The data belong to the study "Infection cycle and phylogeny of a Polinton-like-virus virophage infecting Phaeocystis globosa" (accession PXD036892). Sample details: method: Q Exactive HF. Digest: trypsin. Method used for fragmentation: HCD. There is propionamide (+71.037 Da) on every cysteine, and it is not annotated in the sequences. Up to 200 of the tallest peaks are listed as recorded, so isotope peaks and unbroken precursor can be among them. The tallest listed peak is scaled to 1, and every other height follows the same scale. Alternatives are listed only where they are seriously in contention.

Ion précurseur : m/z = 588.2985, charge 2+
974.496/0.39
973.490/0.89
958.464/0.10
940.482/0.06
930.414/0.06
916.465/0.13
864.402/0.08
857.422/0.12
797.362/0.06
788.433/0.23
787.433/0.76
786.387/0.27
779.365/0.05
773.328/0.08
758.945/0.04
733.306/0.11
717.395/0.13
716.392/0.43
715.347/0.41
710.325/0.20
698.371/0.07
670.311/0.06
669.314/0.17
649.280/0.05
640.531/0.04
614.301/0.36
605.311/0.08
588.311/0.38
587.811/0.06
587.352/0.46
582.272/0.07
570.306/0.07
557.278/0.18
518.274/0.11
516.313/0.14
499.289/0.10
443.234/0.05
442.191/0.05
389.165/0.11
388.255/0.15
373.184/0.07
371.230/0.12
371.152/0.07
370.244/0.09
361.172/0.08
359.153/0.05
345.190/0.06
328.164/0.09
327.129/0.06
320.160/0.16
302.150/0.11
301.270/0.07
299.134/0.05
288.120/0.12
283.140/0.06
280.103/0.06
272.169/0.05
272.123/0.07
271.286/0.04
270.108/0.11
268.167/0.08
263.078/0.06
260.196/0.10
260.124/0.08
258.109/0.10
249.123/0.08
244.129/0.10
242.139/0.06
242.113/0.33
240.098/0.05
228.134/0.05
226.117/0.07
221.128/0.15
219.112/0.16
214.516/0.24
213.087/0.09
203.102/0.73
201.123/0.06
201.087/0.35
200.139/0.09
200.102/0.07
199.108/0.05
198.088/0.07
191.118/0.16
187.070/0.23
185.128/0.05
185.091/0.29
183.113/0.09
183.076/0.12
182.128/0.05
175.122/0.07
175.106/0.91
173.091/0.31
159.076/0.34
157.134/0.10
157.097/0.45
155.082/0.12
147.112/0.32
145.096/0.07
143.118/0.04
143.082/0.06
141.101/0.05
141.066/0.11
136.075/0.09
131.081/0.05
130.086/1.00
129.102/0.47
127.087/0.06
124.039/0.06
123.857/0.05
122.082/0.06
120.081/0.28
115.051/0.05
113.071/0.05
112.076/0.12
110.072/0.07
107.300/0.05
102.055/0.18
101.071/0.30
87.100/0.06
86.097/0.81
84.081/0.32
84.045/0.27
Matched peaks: y1 147.112; y2 260.196; y3 388.255; y4 516.313; y6 716.392; y7 787.433; y8 916.465; y9 973.490; b2 203.102; b3 260.124; b4 389.165; y1-H2O 129.102; y1-NH3 130.086; y3-H2O 370.244; y3-NH3 371.230; y4-NH3 499.289; b2-H2O 185.091; b3-H2O 242.113; b4-H2O 371.152; b5-H2O 442.191; a2 175.106; a4 361.172; int(TG-CO) 131.081; int(TG-H2O) 141.066; int(TG) 159.076; int(EA-CO) 173.091; int(EA-H2O) 183.076; int(GE) 187.070; int(AQ) 200.102; int(EA) 201.087; int(GEA-H2O) 240.098; int(GEA) 258.109; int(TGE-H2O) 270.108; int(AEA) 272.123; int(TGE) 288.120; int(AQQ) 328.164; int(TGEA) 359.153; imm(E-H2O) 84.045; imm(K-NH3) 84.081; imm(L/I) 86.097; imm(Q) 101.071; imm(E) 102.055; imm(L/I) isotope 87.100; y6 isotope 717.395; y7 isotope 788.433; y9 isotope 974.496
Likeliest peptide: TTGEAEAQQLK - 99%
Modifications: none | Monoisotopic mass: 1174.5830 Da | Precursor mass error: -0.5 ppm | Backbone bonds with an ion: 8 of 10 | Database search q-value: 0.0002 | Source protein: Uncharacterized protein (PANT1444_LOCUS14306, A0A7S0HUG2) | Measured neutral mass: 1174.582 Da